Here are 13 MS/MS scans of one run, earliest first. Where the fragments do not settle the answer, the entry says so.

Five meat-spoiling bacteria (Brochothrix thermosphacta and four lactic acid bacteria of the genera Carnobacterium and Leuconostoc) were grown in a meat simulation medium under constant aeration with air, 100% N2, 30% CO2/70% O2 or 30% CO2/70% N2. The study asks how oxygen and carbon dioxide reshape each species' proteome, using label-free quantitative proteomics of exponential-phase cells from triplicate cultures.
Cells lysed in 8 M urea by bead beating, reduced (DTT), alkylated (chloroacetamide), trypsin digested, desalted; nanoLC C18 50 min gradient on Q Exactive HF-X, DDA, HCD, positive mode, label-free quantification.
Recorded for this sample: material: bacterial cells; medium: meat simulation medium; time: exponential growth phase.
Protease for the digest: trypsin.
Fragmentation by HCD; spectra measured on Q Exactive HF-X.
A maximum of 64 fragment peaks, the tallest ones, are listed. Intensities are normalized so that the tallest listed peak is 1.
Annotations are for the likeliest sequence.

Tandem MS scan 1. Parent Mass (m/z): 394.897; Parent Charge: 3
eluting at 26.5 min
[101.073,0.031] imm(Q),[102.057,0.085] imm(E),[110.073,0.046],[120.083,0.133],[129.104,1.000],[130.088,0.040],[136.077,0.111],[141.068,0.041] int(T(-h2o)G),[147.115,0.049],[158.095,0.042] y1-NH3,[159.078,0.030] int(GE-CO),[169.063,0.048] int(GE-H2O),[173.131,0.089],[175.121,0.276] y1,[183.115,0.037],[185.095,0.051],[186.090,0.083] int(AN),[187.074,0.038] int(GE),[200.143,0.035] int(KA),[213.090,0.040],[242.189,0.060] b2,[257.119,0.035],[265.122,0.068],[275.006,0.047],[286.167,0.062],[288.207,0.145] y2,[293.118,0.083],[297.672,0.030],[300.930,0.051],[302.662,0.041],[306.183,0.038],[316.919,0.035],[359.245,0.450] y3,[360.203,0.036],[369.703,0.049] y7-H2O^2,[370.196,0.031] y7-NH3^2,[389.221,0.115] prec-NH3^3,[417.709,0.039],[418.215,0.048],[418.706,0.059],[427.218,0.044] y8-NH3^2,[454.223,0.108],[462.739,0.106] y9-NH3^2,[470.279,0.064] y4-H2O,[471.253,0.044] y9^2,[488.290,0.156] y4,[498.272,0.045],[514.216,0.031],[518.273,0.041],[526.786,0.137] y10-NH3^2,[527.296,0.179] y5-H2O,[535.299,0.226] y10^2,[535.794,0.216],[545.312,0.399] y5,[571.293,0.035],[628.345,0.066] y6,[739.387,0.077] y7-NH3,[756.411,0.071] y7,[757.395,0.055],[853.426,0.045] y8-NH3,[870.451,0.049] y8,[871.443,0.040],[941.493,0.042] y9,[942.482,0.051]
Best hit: LKANQT(-h2o)GEALR (high)
Theoretical neutral mass: 1181.6517 Da; Matched intensity: 53%; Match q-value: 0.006

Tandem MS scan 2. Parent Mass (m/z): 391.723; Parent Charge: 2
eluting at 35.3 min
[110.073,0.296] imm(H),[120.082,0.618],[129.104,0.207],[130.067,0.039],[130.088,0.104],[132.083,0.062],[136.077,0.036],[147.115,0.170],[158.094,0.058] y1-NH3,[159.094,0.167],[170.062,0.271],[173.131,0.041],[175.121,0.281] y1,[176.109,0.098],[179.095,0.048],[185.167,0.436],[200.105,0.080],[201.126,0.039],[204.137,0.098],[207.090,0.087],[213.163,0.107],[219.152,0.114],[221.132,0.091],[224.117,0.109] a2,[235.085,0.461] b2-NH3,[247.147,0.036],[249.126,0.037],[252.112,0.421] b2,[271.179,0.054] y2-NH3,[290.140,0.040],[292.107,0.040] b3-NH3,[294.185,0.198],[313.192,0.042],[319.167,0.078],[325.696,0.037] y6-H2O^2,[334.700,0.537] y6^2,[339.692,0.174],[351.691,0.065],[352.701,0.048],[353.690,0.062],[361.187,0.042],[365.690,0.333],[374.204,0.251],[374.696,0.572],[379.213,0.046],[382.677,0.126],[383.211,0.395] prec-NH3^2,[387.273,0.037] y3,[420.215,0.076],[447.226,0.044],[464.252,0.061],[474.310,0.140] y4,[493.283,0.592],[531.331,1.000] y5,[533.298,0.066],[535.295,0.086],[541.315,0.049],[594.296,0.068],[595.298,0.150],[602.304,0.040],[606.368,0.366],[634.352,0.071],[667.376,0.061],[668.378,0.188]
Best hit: NHGSVIR (very high)
Theoretical neutral mass: 781.4195 Da; Matched intensity: 36%; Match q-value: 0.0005; Protein match: Decarboxylating 6-phosphogluconate dehydrogenase (gnd, A0AB35G114); Cleavage: one end was not made by the enzyme

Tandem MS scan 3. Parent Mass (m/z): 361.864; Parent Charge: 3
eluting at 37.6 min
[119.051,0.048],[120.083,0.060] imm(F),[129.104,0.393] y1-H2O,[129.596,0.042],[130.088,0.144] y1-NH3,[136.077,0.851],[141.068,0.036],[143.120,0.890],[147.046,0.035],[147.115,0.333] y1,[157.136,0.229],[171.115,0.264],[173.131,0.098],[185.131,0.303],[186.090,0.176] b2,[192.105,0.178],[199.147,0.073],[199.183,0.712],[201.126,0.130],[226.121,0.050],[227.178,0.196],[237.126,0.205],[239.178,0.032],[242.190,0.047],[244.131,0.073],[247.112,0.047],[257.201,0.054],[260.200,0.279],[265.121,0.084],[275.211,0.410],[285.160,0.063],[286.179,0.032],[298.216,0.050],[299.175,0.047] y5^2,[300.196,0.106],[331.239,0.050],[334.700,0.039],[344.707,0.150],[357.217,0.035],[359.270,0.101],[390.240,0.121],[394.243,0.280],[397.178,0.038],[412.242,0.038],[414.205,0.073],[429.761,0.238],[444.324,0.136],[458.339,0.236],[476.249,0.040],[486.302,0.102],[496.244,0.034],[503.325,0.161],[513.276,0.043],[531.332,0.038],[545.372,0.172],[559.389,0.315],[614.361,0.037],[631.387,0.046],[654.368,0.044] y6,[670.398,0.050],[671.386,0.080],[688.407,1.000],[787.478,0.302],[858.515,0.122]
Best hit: ANDKGFGFVK isolated at M+1 (low)

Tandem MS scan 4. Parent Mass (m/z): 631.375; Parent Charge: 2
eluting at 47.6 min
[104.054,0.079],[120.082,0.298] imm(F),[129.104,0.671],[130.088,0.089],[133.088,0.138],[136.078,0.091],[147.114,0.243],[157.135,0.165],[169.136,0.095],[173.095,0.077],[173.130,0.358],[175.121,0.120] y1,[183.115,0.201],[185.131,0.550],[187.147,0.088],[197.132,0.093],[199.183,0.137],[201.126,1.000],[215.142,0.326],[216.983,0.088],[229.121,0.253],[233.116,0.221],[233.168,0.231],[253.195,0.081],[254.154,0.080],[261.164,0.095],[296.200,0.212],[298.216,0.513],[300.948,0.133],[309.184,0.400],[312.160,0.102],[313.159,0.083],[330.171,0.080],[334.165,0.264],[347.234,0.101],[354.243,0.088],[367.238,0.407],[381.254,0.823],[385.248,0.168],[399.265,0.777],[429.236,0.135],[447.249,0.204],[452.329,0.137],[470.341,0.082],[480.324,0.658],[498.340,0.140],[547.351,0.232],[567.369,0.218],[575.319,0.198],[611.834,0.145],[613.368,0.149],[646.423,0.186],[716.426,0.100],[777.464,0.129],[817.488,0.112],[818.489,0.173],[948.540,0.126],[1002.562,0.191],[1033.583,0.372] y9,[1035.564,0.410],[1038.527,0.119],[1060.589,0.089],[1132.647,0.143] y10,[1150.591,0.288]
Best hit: KVGFIEEGILR isolated at M+1 (low)

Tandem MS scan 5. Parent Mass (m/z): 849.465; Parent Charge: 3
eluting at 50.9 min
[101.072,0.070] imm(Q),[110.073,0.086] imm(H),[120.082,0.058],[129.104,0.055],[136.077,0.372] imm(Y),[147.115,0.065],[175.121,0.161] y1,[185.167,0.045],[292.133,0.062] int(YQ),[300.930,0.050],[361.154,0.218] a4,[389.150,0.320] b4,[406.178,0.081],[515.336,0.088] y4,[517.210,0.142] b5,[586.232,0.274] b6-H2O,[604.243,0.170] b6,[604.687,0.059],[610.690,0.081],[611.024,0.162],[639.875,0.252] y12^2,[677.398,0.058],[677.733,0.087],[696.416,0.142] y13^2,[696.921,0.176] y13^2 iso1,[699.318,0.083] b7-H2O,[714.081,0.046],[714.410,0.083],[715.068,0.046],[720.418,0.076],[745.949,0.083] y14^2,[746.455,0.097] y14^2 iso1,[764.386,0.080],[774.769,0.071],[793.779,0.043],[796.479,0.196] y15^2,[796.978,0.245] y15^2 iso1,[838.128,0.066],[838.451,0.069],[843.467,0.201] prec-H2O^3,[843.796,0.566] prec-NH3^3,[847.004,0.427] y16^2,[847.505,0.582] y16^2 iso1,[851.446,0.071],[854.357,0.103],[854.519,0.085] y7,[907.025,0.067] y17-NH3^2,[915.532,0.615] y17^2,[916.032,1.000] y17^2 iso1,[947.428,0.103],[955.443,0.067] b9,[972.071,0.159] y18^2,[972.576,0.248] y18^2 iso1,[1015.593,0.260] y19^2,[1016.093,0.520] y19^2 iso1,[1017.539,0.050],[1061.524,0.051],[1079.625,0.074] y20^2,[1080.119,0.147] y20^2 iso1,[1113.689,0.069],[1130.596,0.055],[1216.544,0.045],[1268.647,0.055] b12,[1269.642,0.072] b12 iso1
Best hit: AN(-nh3)GYQSLHTTVIGPGGRPLEVQIR (moderate)

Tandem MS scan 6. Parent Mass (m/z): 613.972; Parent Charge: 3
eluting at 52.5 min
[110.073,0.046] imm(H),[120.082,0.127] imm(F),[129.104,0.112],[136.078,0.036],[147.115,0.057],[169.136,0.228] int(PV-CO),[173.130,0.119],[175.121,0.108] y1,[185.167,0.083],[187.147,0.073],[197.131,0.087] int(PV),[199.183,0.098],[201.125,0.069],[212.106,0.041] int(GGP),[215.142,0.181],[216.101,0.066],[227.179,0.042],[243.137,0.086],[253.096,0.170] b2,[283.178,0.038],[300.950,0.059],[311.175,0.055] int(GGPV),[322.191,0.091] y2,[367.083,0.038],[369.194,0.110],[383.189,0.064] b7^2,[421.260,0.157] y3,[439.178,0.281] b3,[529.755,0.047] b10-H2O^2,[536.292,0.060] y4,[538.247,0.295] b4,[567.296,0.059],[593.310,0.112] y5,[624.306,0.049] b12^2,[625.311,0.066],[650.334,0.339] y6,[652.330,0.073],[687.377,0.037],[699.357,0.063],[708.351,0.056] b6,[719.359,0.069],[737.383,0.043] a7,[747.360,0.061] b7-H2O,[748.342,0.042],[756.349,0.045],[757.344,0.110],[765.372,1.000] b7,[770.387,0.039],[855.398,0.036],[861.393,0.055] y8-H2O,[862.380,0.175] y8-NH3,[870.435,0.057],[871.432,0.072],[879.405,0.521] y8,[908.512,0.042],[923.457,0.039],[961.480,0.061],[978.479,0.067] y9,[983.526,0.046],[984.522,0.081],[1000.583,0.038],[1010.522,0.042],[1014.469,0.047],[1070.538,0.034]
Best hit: DHWVIGGPVN(deam)NGGDVFR (high); else DHWVIGGPVNN(deam)GGDVFR (very low)
The doubt is over which residue is modified.
Theoretical neutral mass: 1838.8700 Da; Matched intensity: 64%; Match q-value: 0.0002

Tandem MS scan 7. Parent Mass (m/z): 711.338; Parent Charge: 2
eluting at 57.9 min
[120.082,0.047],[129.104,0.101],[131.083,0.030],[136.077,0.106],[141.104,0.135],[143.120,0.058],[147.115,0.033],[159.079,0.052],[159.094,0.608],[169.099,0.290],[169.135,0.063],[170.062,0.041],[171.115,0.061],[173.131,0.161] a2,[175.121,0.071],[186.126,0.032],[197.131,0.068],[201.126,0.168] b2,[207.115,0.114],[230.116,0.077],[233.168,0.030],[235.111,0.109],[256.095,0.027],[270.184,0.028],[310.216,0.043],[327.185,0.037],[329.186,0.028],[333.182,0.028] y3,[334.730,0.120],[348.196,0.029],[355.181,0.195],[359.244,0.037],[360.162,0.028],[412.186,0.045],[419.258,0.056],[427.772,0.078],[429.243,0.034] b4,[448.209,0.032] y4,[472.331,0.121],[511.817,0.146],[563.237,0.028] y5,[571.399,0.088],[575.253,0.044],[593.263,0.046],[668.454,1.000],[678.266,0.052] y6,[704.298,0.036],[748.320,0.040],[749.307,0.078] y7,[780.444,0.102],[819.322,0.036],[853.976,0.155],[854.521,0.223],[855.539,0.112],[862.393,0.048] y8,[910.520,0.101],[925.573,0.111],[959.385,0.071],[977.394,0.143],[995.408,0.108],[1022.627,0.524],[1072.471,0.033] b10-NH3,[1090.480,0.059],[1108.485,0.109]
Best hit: SLLDMLAN(deam)DDKGE (high)
Theoretical neutral mass: 1420.6392 Da; Matched intensity: 10%; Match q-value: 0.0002

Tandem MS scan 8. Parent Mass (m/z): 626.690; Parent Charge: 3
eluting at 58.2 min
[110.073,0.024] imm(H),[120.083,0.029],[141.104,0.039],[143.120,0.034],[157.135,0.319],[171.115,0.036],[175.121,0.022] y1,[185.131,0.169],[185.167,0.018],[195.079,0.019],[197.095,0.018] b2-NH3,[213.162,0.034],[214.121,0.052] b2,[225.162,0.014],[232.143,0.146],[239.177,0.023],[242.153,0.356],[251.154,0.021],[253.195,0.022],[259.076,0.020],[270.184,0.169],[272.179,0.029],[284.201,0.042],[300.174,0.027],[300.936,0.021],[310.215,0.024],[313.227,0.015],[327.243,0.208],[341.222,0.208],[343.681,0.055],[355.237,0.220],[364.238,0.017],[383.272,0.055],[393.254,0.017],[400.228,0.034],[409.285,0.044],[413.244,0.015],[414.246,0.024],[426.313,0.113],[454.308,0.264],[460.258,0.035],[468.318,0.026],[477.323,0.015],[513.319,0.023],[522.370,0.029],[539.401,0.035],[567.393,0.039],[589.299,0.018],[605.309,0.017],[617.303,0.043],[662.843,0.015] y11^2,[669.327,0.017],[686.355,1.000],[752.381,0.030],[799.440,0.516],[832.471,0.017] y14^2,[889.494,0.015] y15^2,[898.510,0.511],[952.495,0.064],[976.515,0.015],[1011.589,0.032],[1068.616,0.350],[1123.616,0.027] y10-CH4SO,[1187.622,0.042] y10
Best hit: VNLILHPADDLM(ox)QILR isolated at M+1 (low)

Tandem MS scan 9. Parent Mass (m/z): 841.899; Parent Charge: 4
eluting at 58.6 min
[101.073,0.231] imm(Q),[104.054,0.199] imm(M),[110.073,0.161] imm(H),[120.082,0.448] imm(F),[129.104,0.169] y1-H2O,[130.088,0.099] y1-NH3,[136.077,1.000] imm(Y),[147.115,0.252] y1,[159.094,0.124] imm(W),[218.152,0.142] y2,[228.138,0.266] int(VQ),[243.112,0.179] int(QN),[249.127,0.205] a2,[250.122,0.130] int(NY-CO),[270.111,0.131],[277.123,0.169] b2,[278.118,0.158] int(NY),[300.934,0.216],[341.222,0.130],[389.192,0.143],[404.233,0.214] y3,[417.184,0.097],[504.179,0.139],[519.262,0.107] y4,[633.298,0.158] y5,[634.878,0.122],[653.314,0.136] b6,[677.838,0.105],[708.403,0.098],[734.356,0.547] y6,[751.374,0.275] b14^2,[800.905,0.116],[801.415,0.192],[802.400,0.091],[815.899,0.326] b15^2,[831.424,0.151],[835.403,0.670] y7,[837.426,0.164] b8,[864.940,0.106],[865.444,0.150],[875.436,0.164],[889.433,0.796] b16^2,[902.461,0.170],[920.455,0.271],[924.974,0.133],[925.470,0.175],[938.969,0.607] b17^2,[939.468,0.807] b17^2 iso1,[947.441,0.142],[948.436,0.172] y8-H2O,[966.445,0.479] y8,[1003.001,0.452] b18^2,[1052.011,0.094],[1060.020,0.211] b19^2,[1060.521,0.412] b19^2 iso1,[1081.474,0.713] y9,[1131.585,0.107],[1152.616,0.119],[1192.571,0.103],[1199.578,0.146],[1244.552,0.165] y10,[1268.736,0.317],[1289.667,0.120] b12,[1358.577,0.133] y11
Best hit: FEPAHALALAMHPDEFVQNYDMTTNDWAK isolated at M+2 (very high)
Theoretical neutral mass: 3361.5172 Da; Matched intensity: 75%; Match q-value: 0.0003; Protein match: RsmF rRNA methyltransferase first C-terminal domain-containing protein (KII88_07430, A0AB35G068)

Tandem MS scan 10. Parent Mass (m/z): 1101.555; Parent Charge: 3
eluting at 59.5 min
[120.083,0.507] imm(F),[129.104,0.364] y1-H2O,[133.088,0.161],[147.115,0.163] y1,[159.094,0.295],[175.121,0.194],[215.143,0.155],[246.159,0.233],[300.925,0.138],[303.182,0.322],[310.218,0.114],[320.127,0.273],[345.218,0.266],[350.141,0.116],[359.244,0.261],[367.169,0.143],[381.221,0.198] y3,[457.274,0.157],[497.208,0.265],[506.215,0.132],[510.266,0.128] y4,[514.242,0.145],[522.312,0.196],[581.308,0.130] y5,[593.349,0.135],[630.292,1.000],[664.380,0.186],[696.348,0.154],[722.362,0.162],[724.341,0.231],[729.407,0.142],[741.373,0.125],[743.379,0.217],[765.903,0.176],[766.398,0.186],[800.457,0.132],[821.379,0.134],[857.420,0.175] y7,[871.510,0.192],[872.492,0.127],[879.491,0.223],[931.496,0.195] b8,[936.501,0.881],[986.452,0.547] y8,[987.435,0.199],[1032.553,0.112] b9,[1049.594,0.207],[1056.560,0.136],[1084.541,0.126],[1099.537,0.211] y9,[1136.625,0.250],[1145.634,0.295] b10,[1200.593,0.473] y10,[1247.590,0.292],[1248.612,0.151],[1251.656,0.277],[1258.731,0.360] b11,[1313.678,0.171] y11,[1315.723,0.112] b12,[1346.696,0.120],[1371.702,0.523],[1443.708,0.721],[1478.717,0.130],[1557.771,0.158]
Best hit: KYPVNTEVTLIGQDGDEEITIEEFAEYAK isolated at M+1 (moderate); else KYPVNTEVTLIGQDGDEEITLEEFAEYAK isolated at M+1 (very low)
I/L variants: identical fragment masses.

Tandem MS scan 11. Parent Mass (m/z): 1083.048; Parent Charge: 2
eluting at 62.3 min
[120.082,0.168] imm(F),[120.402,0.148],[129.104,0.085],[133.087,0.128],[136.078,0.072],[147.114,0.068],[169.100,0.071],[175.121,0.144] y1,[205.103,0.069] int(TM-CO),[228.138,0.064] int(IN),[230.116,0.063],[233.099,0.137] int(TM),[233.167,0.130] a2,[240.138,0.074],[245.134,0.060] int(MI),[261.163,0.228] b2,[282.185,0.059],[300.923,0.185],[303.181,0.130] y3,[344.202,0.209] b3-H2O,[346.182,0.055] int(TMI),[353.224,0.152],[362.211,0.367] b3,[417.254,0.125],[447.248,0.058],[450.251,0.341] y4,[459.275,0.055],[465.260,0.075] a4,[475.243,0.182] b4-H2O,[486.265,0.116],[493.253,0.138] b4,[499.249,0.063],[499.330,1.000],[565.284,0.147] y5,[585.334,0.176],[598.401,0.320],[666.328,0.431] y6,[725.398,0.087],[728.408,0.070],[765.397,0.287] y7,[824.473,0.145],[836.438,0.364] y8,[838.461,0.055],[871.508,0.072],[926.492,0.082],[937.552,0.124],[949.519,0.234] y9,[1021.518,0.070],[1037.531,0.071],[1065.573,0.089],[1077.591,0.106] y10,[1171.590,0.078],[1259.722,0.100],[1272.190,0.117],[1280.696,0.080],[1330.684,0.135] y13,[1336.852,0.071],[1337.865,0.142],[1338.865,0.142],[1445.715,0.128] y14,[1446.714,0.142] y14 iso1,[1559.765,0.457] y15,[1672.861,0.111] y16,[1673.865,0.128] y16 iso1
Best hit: LFTMINDD(-h2o)GVQLAVTDFGAR (high)
Theoretical neutral mass: 2164.0623 Da; Matched intensity: 53%; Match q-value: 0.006; Protein match: Maltose epimerase (KIJ07_03305, A0ABS7V249)

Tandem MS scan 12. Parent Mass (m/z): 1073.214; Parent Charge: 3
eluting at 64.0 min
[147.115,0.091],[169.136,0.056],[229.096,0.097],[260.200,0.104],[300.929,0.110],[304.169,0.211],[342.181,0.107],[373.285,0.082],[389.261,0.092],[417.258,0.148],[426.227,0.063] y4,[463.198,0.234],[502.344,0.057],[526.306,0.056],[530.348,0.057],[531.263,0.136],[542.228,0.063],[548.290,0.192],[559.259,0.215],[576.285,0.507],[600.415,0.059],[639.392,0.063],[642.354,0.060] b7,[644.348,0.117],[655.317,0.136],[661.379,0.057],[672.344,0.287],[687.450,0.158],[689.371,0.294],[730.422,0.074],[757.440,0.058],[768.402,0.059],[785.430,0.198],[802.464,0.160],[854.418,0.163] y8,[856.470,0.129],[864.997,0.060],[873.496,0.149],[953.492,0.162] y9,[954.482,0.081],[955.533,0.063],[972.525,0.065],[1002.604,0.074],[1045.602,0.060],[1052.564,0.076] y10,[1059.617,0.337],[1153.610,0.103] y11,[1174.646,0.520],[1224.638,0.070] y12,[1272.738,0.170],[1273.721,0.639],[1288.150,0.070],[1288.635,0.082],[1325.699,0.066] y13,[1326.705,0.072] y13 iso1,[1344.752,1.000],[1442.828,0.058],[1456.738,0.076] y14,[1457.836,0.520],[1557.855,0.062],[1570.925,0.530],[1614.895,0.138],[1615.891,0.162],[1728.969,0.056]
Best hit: SPVGSTIFFGNNIDNPVMTATVVGELEHGGR isolated at M+2 (low); else SPVGSTIFFGNDIDNPVMTATVVGELEHGGR isolated at M+1 (very low); else SPVGSTIFFGNN(deam)IDNPVMTATVVGELEHGGR isolated at M+1 (very low); else SPVGSTIFFGN(deam)NIDNPVMTATVVGELEHGGR isolated at M+1 (very low)

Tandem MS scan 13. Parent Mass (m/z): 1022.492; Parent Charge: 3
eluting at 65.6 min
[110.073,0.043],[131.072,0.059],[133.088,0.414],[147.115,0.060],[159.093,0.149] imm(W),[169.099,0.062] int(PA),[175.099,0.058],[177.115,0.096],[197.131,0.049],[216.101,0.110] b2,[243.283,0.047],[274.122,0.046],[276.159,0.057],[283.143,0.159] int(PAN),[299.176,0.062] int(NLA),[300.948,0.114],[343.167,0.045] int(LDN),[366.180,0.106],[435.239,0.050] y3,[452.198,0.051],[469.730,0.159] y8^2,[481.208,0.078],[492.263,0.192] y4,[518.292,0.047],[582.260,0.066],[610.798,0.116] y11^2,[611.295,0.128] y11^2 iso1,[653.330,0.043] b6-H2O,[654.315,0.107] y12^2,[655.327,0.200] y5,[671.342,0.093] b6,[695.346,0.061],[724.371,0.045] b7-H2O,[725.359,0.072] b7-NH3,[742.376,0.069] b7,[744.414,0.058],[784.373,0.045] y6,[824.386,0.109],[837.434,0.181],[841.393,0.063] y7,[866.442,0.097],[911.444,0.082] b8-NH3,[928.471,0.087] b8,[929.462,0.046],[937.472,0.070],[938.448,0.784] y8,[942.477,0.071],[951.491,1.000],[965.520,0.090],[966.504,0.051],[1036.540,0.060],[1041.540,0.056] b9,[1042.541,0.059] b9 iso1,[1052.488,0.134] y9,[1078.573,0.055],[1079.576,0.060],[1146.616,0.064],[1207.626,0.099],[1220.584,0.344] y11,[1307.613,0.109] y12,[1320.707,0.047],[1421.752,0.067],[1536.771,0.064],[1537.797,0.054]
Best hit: SQLDNLAWLGLDWDESPANPGEYGPYR isolated at M+2 (very high)
Theoretical neutral mass: 3062.4046 Da; Matched intensity: 49%; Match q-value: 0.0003; Protein match: Glutamate--tRNA ligase (gltX, A0AB35G0R2)